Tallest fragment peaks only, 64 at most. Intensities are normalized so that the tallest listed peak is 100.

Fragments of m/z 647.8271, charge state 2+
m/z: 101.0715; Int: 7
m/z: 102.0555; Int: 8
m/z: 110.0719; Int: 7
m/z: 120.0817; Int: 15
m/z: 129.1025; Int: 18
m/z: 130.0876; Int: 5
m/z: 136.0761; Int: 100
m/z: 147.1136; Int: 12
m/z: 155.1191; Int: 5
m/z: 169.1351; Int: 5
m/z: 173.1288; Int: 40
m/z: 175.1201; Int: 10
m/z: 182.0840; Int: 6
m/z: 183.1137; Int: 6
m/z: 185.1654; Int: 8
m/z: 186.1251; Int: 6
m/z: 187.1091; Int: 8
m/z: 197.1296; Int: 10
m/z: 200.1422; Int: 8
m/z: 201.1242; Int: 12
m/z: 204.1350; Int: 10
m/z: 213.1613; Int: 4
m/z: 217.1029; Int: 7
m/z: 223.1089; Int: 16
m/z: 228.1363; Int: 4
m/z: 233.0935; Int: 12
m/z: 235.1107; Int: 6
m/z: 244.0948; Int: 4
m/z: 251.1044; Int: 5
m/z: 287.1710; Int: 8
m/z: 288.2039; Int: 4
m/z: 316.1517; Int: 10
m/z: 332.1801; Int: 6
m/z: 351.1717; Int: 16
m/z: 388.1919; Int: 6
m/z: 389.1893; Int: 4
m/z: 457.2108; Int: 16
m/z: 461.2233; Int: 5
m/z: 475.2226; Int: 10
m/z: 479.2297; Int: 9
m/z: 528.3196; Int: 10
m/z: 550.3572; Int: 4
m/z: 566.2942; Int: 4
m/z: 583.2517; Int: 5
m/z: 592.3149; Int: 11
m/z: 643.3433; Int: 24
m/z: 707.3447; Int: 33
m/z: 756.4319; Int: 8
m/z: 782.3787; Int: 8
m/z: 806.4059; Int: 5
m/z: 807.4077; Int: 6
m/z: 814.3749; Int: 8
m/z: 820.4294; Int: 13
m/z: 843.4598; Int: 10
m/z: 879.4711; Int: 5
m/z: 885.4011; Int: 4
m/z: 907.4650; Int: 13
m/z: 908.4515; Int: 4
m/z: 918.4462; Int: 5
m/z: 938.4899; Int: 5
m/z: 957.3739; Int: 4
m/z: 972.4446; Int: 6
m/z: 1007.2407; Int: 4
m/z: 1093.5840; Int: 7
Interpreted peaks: y1 +K 147.1136, y2 +G 204.1350, y3 +M(+15.99) 351.1717, y4 +Q 479.2297, y5 +L 592.3149, y6 +D 707.3447, y7 +L 820.4294, y8 +S 907.4650, b3 +(-17.03)-QIY 388.1919, b4 +S 475.2226, y1-H2O 129.1025, y1-NH3 130.0876, y2-H2O 186.1251, y2-NH3 187.1091, y3-CH4SO 287.1710, y4-H2O 461.2233, y5-CH4SO 528.3196, y6-CH4SO 643.3433, y7-CH4SO 756.4319, y8-CH4SO 843.4598, b4-H2O 457.2108, a2 197.1296, internal SL-CO 173.1288, internal SL-H2O 183.1137, internal SL 201.1242, internal YS-CO 223.1089, internal YS-H2O 233.0935, internal YS 251.1044, internal SLD 316.1517, internal LQM(+15.99) 389.1893, immonium Q 101.0715, immonium Y 136.0761
Sequence: (-17.03)-QIYSLDLQM(+15.99)GK 0.99
Molecular formula: C57H91N13O19S; Monoisotopic mass: 1293.6275 Da; Matched intensity: 71%; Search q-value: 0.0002; From protein: Small ribosomal subunit protein mS29 (RSM23, Q01163); Residues: 312-322; Observed mass: 1293.640 Da; Order taken from the database: Q1-Y3

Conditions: Sampled organism(s): Saccharomyces cerevisiae. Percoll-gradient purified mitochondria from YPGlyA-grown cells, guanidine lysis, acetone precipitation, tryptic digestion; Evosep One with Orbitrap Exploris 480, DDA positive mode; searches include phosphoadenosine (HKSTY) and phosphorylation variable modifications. Proteolysis: trypsin. Fragmentation type: HCD.